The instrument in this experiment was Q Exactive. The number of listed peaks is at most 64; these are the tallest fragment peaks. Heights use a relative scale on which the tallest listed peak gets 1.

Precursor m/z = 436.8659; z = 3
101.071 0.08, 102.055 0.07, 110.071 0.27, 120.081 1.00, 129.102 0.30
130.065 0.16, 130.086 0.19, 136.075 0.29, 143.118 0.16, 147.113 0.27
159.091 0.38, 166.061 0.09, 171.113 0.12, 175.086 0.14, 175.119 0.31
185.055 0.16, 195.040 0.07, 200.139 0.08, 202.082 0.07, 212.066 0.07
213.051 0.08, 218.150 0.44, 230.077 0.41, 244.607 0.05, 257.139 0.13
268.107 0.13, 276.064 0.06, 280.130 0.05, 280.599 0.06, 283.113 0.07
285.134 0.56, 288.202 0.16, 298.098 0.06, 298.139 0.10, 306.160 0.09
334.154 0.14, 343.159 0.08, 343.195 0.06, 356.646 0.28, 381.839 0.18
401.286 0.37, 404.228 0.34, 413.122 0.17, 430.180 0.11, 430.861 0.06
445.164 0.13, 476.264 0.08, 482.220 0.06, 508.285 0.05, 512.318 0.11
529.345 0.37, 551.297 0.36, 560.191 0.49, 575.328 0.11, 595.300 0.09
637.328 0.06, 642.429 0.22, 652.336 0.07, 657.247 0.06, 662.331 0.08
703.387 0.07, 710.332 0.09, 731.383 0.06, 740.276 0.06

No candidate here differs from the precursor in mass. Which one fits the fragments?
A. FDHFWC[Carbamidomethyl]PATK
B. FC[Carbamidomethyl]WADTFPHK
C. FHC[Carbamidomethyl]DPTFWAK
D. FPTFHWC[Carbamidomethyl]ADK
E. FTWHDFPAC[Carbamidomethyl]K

Pick C, FHC[Carbamidomethyl]DPTFWAK. Matched fragment ions of the b and y series: 1 for A, 1 for B, 9 for C, 2 for D and 1 for E.

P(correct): 99%
Explained peaks: imm. F 120.081, b2 285.134, b4 560.191, y2 218.150, imm. W 159.091, y4 551.297, y3 404.228, y1-H2O 129.102, imm. H 110.071, y1 147.113, y1-NH3 130.086, HC[Carbamidomethyl]D internal 413.122, FW internal 334.154, a2 257.139, b3 445.164, FW-CO internal 306.160, y2-H2O 200.139, y6-H2O 731.383, precursor-H2O 3+ 430.861, b6-H2O 740.276, b4 2+ 280.599, b5 657.247, HC[Carbamidomethyl] internal 298.098, C[Carbamidomethyl]D internal 276.064